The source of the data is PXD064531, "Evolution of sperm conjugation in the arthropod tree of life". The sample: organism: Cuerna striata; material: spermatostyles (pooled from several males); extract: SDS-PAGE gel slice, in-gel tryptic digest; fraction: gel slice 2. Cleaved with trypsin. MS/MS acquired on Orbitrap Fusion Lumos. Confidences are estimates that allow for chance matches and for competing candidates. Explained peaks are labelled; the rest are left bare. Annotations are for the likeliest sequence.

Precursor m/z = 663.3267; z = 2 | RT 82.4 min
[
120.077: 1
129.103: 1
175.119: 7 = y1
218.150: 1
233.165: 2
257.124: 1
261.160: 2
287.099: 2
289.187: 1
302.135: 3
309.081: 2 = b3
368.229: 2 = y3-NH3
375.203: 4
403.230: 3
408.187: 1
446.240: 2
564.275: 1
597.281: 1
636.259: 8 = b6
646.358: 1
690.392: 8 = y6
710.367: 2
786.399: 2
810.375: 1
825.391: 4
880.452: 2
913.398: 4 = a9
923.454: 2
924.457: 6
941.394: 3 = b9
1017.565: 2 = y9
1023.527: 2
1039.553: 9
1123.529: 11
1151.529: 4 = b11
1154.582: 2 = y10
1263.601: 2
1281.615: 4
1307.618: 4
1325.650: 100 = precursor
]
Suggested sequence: GNDVLDTGFPIR with a sodium ion in place of a proton (+21.982 Da); the site is not settled
How sure: possible, 40%
Other possibilities: none in contention